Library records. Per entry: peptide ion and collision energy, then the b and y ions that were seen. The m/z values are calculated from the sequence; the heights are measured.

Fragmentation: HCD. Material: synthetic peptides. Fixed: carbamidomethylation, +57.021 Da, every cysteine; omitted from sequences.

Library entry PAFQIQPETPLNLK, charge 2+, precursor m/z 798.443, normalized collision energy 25
Peak: 147.113, Intensity: 29 y1
Peak: 169.097, Intensity: 13 b2
Peak: 260.197, Intensity: 12 y2
Peak: 374.240, Intensity: 10 y3
Peak: 444.224, Intensity: 34 b4
Peak: 557.308, Intensity: 38 b5
Peak: 584.377, Intensity: 18 y5
Peak: 685.367, Intensity: 37 b6
Peak: 911.520, Intensity: 100 y8
Peak: 1039.578, Intensity: 31 y9
Peak: 1152.662, Intensity: 15 y10
Peak: 1280.721, Intensity: 9 y11

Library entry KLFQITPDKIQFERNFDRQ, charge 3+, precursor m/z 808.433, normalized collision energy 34
Peak: 147.076, Intensity: 96 y1
Peak: 242.186, Intensity: 22 b2
Peak: 303.178, Intensity: 68 y2
Peak: 418.204, Intensity: 12 y3
Peak: 418.212, Intensity: 12 y6(2+)
Peak: 620.297, Intensity: 9 y9(2+)
Peak: 676.839, Intensity: 17 y10(2+)
Peak: 679.316, Intensity: 14 y5
Peak: 740.886, Intensity: 100 y11(2+)
Peak: 798.400, Intensity: 12 y12(2+)
Peak: 835.417, Intensity: 12 y6
Peak: 846.926, Intensity: 90 y13(2+)
Peak: 897.450, Intensity: 89 y14(2+)
Peak: 953.992, Intensity: 91 y15(2+)
Peak: 1018.021, Intensity: 40 y16(2+)
Peak: 1091.556, Intensity: 66 y17(2+)
Peak: 1148.098, Intensity: 29 y18(2+)

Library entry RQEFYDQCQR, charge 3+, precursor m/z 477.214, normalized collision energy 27
Peak: 175.119, Intensity: 8 y1
Peak: 207.608, Intensity: 2 b3(2+)
Peak: 232.108, Intensity: 3 y3(2+)
Peak: 281.143, Intensity: 2 b4(2+)
Peak: 285.167, Intensity: 8 b2
Peak: 296.137, Intensity: 3 y4(2+)
Peak: 303.178, Intensity: 13 y2
Peak: 353.650, Intensity: 3 y5(2+)
Peak: 362.674, Intensity: 1 b5(2+)
Peak: 414.210, Intensity: 55 b3
Peak: 420.188, Intensity: 2 b6(2+)
Peak: 435.182, Intensity: 3 y6(2+)
Peak: 463.208, Intensity: 41 y3
Peak: 484.217, Intensity: 1 b7(2+)
Peak: 561.278, Intensity: 100 b4
Peak: 564.232, Intensity: 1 b8(2+)
Peak: 591.267, Intensity: 34 y4
Peak: 706.294, Intensity: 46 y5
Peak: 724.341, Intensity: 22 b5
Peak: 839.368, Intensity: 15 b6
Peak: 869.357, Intensity: 9 y6
Peak: 967.427, Intensity: 3 b7
Peak: 1016.425, Intensity: 1 y7
Peak: 1127.458, Intensity: 1 b8

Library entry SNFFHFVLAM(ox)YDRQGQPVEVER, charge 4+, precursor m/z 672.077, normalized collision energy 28
Peak: 175.119, Intensity: 7 y1
Peak: 202.082, Intensity: 18 b2
Peak: 304.162, Intensity: 2 y2
Peak: 349.151, Intensity: 5 b3
Peak: 364.701, Intensity: 84 y6(2+)
Peak: 390.677, Intensity: 2 b6(2+)
Peak: 403.230, Intensity: 14 y3
Peak: 440.211, Intensity: 4 b7(2+)
Peak: 496.753, Intensity: 5 b8(2+)
Peak: 532.272, Intensity: 79 b9(2+)
Peak: 532.273, Intensity: 79 y4
Peak: 541.591, Intensity: 1 y13(3+)
Peak: 565.270, Intensity: 2 y14(3+)
Peak: 599.320, Intensity: 8 y10(2+)
Peak: 605.789, Intensity: 7 b10(2+)
Peak: 610.619, Intensity: 4 b15(3+)
Peak: 631.341, Intensity: 20 y5
Peak: 633.278, Intensity: 5 b5
Peak: 653.305, Intensity: 4 b16(3+)
Peak: 656.834, Intensity: 25 y11(2+)
Peak: 685.656, Intensity: 2 b17(3+)
Peak: 728.394, Intensity: 100 y6
Peak: 730.697, Intensity: 8 y18(3+)
Peak: 738.365, Intensity: 46 y12(2+)
Peak: 779.720, Intensity: 3 y19(3+)
Peak: 780.346, Intensity: 15 b6
Peak: 811.883, Intensity: 30 y13(2+)
Peak: 822.885, Intensity: 3 b13(2+)
Peak: 828.742, Intensity: 11 y20(3+)
Peak: 847.402, Intensity: 28 y14(2+)
Peak: 866.757, Intensity: 2 y21(3+)
Peak: 879.415, Intensity: 32 b7
Peak: 886.914, Intensity: 5 b14(2+)
Peak: 903.944, Intensity: 11 y15(2+)
Peak: 915.425, Intensity: 17 b15(2+)
Peak: 953.478, Intensity: 3 y16(2+)
Peak: 979.454, Intensity: 52 b16(2+)
Peak: 992.499, Intensity: 17 b8
Peak: 1027.012, Intensity: 3 y17(2+)
Peak: 1063.536, Intensity: 13 b9
Peak: 1210.571, Intensity: 2 b10

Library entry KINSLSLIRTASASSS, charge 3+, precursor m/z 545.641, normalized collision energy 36
Peak: 106.050, Intensity: 100 y1
Peak: 193.082, Intensity: 72 y2
Peak: 242.186, Intensity: 17 b2
Peak: 278.676, Intensity: 1 b5(2+)
Peak: 280.114, Intensity: 4 y3
Peak: 322.192, Intensity: 2 b6(2+)
Peak: 356.229, Intensity: 5 b3
Peak: 443.261, Intensity: 8 b4
Peak: 563.851, Intensity: 5 b10(2+)
Peak: 599.369, Intensity: 20 b11(2+)
Peak: 642.885, Intensity: 39 b12(2+)
Peak: 643.377, Intensity: 30 b6
Peak: 678.404, Intensity: 45 b13(2+)
Peak: 721.920, Intensity: 38 b14(2+)
Peak: 765.436, Intensity: 6 b15(2+)

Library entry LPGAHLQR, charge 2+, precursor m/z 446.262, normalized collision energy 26
Peak: 175.119, Intensity: 2 y1
Peak: 211.144, Intensity: 3 b2
Peak: 268.166, Intensity: 1 b3
Peak: 277.164, Intensity: 2 y4(2+)
Peak: 303.178, Intensity: 2 y2
Peak: 312.682, Intensity: 2 y5(2+)
Peak: 339.203, Intensity: 1 b4
Peak: 341.193, Intensity: 7 y6(2+)
Peak: 389.720, Intensity: 100 y7(2+)
Peak: 416.262, Intensity: 3 y3
Peak: 476.262, Intensity: 1 b5
Peak: 553.320, Intensity: 6 y4
Peak: 589.346, Intensity: 1 b6
Peak: 624.358, Intensity: 2 y5
Peak: 681.379, Intensity: 19 y6
Peak: 717.404, Intensity: 1 b7
Peak: 778.432, Intensity: 8 y7

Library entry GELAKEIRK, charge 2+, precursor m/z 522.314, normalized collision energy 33
Peak: 147.113, Intensity: 69 y1
Peak: 187.071, Intensity: 59 b2
Peak: 300.155, Intensity: 71 b3
Peak: 416.298, Intensity: 32 y3
Peak: 429.282, Intensity: 100 y7(2+)
Peak: 449.261, Intensity: 46 b8(2+)
Peak: 545.341, Intensity: 50 y4
Peak: 673.436, Intensity: 81 y5
Peak: 744.473, Intensity: 88 y6
Peak: 857.557, Intensity: 50 y7

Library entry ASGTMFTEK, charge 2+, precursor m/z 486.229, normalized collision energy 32
Peak: 147.113, Intensity: 43 y1
Peak: 159.076, Intensity: 58 b2
Peak: 276.155, Intensity: 19 y2
Peak: 377.203, Intensity: 44 y3
Peak: 524.271, Intensity: 56 y4
Peak: 655.312, Intensity: 53 y5
Peak: 756.360, Intensity: 28 y6
Peak: 813.381, Intensity: 100 y7
Peak: 900.413, Intensity: 45 y8

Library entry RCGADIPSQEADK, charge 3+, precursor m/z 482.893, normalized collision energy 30
Peak: 147.113, Intensity: 8 y1
Peak: 159.073, Intensity: 1 b2(2+)
Peak: 223.102, Intensity: 1 b4(2+)
Peak: 262.140, Intensity: 6 y2
Peak: 280.616, Intensity: 2 b5(2+)
Peak: 333.177, Intensity: 3 y3
Peak: 374.160, Intensity: 1 b3
Peak: 387.685, Intensity: 27 y7(2+)
Peak: 445.198, Intensity: 4 b4
Peak: 462.219, Intensity: 5 y4
Peak: 560.225, Intensity: 100 b5
Peak: 590.278, Intensity: 4 y5
Peak: 673.309, Intensity: 20 b6
Peak: 677.310, Intensity: 18 y6
Peak: 774.363, Intensity: 33 y7

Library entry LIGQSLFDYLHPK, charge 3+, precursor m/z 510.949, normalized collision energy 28
Peak: 147.113, Intensity: 6 y1
Peak: 227.175, Intensity: 30 b2
Peak: 244.166, Intensity: 29 y2
Peak: 284.197, Intensity: 9 b3
Peak: 381.224, Intensity: 13 y3
Peak: 412.255, Intensity: 7 b4
Peak: 494.309, Intensity: 10 y4
Peak: 652.835, Intensity: 100 y11(2+)
Peak: 657.372, Intensity: 17 y5
Peak: 709.377, Intensity: 38 y12(2+)
Peak: 772.399, Intensity: 30 y6
Peak: 919.467, Intensity: 41 y7
Peak: 1119.583, Intensity: 17 y9

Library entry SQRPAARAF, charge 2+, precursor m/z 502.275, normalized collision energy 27
Peak: 166.086, Intensity: 13 y1
Peak: 216.098, Intensity: 24 b2
Peak: 237.123, Intensity: 14 y2
Peak: 372.199, Intensity: 41 b3
Peak: 384.217, Intensity: 46 b7(2+)
Peak: 393.224, Intensity: 7 y3
Peak: 394.730, Intensity: 10 y7(2+)
Peak: 419.736, Intensity: 18 b8(2+)
Peak: 611.326, Intensity: 6 b6
Peak: 632.352, Intensity: 100 y6

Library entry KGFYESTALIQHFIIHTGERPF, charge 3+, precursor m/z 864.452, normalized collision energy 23
Peak: 166.086, Intensity: 10 y1
Peak: 186.124, Intensity: 8 b2
Peak: 263.139, Intensity: 14 y2
Peak: 333.192, Intensity: 15 b3
Peak: 419.240, Intensity: 35 y3
Peak: 478.751, Intensity: 8 y8(2+)
Peak: 496.255, Intensity: 8 b4
Peak: 548.283, Intensity: 11 y4
Peak: 605.304, Intensity: 33 y5
Peak: 608.827, Intensity: 18 y10(2+)
Peak: 625.298, Intensity: 13 b5
Peak: 677.357, Intensity: 36 y11(2+)
Peak: 688.354, Intensity: 62 b12(2+)
Peak: 706.352, Intensity: 43 y6
Peak: 741.386, Intensity: 17 y12(2+)
Peak: 761.888, Intensity: 92 b13(2+)
Peak: 797.928, Intensity: 15 y13(2+)
Peak: 813.378, Intensity: 10 b7
Peak: 818.430, Intensity: 77 b14(2+)
Peak: 843.411, Intensity: 100 y7
Peak: 854.470, Intensity: 11 y14(2+)
Peak: 874.972, Intensity: 61 b15(2+)
Peak: 889.989, Intensity: 10 y15(2+)
Peak: 943.502, Intensity: 30 b16(2+)
Peak: 956.495, Intensity: 73 y8
Peak: 984.029, Intensity: 27 y17(2+)
Peak: 994.025, Intensity: 22 b17(2+)
Peak: 997.499, Intensity: 22 b9
Peak: 1048.550, Intensity: 28 y18(2+)
Peak: 1069.579, Intensity: 57 y9
Peak: 1110.583, Intensity: 14 b10
Peak: 1130.081, Intensity: 9 y19(2+)
Peak: 1216.647, Intensity: 18 y10
Peak: 1232.126, Intensity: 21 y21(2+)
Peak: 1238.642, Intensity: 21 b11

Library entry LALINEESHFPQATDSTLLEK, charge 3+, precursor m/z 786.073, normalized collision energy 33
Peak: 147.113, Intensity: 21 y1
Peak: 185.128, Intensity: 100 b2
Peak: 276.155, Intensity: 16 y2
Peak: 298.213, Intensity: 76 b3
Peak: 389.239, Intensity: 20 y3
Peak: 411.297, Intensity: 4 b4
Peak: 502.324, Intensity: 7 y4
Peak: 601.817, Intensity: 14 y11(2+)
Peak: 603.371, Intensity: 7 y5
Peak: 675.351, Intensity: 4 y12(2+)
Peak: 690.403, Intensity: 18 y6
Peak: 743.880, Intensity: 8 y13(2+)
Peak: 787.396, Intensity: 10 y14(2+)
Peak: 805.430, Intensity: 15 y7
Peak: 851.918, Intensity: 6 y15(2+)
Peak: 906.478, Intensity: 23 y8
Peak: 916.439, Intensity: 11 y16(2+)
Peak: 973.461, Intensity: 56 y17(2+)
Peak: 977.515, Intensity: 20 y9
Peak: 1030.003, Intensity: 25 y18(2+)
Peak: 1086.545, Intensity: 16 y19(2+)
Peak: 1105.552, Intensity: 6 b20(2+)
Peak: 1105.573, Intensity: 6 y10
Peak: 1122.063, Intensity: 7 y20(2+)
Peak: 1154.584, Intensity: 5 b10
Peak: 1202.626, Intensity: 86 y11
Peak: 1349.695, Intensity: 19 y12
Peak: 1573.786, Intensity: 4 y14